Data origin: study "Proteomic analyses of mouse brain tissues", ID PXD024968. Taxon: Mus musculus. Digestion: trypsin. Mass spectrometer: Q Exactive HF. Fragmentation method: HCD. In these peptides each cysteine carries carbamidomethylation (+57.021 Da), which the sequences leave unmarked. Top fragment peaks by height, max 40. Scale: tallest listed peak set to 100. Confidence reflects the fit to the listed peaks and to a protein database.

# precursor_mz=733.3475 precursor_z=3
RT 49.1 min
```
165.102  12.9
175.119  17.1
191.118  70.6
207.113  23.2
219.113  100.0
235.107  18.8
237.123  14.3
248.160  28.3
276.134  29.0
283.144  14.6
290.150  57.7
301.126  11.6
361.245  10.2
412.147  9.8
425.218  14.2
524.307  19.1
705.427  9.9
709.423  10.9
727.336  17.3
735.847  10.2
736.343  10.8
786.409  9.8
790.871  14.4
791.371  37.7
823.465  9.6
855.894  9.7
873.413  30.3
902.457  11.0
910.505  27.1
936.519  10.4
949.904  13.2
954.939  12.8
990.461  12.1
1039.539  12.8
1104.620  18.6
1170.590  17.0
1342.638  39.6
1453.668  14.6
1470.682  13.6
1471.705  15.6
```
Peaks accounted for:
m/z 219.113: b2
m/z 191.118: a2
m/z 290.150: b3
m/z 1342.638: y12
m/z 791.371: y14-NH3 2+
m/z 873.413: y15 2+
m/z 276.134: internal-FQ
m/z 248.160: y2
m/z 910.505: y8
m/z 207.113: internal-AY-CO
m/z 524.307: y4
m/z 235.107: internal-AY
m/z 727.336: precursor-H2O 3+
m/z 1170.590: y10
m/z 1453.668: y13-NH3
m/z 790.871: y14-H2O 2+
m/z 1470.682: y13
m/z 1039.539: y9
m/z 954.939: y16 2+
m/z 990.461: y17 2+
m/z 709.423: y6
m/z 736.343: y13 2+ isotope
m/z 361.245: y3
m/z 735.847: y13 2+
m/z 823.465: y7
Candidate: FAAYFQQGDMESNGKYITK
Reliability: confident
Modifications: none | Elemental formula: C99H144N24O31S | Precursor error: +2.6 ppm | Species: Mus musculus | Observed mass: 2197.021 Da | Order not shown by the fragments: F1-A2, F5-Q6, G8-D9, G14-K15, T18-K19